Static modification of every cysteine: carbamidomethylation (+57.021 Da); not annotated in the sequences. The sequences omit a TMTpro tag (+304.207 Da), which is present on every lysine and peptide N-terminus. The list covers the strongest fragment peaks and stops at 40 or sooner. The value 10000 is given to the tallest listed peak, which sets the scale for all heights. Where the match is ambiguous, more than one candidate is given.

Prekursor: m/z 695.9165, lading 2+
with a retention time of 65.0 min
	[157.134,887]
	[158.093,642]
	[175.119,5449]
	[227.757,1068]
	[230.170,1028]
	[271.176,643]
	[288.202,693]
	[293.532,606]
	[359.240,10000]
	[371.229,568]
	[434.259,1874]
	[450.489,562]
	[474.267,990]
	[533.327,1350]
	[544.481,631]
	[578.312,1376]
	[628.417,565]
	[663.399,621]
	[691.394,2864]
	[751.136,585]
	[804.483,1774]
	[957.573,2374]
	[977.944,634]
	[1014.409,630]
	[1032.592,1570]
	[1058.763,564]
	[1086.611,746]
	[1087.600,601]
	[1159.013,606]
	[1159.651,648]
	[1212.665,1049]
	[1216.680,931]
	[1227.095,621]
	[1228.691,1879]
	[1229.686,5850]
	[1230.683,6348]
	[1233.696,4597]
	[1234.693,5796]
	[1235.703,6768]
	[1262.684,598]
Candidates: {"EGSIILDAIR": 0.99}
Modifications: only the fixed ones; Calculated monoisotopic mass: 1389.8152 Da; Mass error: +2.3 ppm; Share of listed intensity explained: 41%; Backbone bonds with an ion: 8 of 9; Protein match: ER degradation-enhancing alpha-mannosidase-like protein 3 (EDEM3, Q9BZQ6); Species: Homo sapiens
Assigned peaks: y1 at 175.119, y2 at 288.202, y3 at 359.240, y4 at 474.267, y9 at 957.573, b1 at 434.259, b3 at 578.312, b4 at 691.394, b5 at 804.483, b7 at 1032.592, y1-NH3 at 158.093, y2-NH3 at 271.176, a4 at 663.399, int(GSII) at 371.229

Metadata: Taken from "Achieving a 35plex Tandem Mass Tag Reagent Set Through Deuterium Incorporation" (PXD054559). Material from Homo sapiens was analysed. Recorded for this sample: material: cells. Proteins were cut into peptides with trypsin. Fragmentation = HCD.